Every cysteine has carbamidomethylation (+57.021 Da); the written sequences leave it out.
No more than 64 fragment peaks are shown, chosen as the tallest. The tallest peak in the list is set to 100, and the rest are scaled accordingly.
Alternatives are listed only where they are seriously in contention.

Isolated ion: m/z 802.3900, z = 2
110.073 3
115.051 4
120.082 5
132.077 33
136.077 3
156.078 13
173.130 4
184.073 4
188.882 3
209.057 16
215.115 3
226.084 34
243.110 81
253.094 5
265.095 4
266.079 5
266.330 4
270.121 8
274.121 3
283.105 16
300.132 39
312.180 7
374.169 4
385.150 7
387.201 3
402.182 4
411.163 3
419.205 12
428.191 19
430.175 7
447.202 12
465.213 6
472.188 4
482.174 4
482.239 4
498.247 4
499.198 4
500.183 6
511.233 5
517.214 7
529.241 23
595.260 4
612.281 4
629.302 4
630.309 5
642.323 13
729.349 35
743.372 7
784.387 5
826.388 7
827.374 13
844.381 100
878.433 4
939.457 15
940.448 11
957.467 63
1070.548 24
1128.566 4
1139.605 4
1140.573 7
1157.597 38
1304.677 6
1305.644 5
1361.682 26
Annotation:
- H immonium, 110.07
- F immonium, 120.08
- y1+, 156.08
- a2+, 215.12
- b2-NH3+, 226.08
- b2+, 243.11
- y2-NH3+, 253.09
- y2+, 270.12
- b3-NH3+, 283.11
- b3+, 300.13
- internal TGTN, 374.17
- y4-NH3+, 411.16
- a4+, 419.21
- y4+, 428.19
- b4-NH3+, 430.18
- b4+, 447.20
- y5-H2O+, 511.23
- b5-NH3+, 517.21
- y5+, 529.24
- b6-H2O+, 629.30
- y6+, 642.32
- y7+, 729.35
- b7-NH3+, 743.37
- y8+, 844.38
- y9-H2O+, 939.46
- y9-NH3+, 940.45
- y9+, 957.47
- y10+, 1070.55
- y11-NH3+, 1140.57
- y11+, 1157.60
- y13+, 1361.68
Possible sequences:
  NQGFSLLN(+0.98)SLTGTNH (firm, 99%)
Modifications: deamidation on N8 | Formula: C68H106N20O25 | Mass error: +1.0 ppm | Intensity explained: 77% | Bond coverage: 12 of 14 | Protein's organism: Homo sapiens | Neutral mass: 1602.765 Da

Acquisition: Species of origin: Homo sapiens. Ions fragmented via HCD.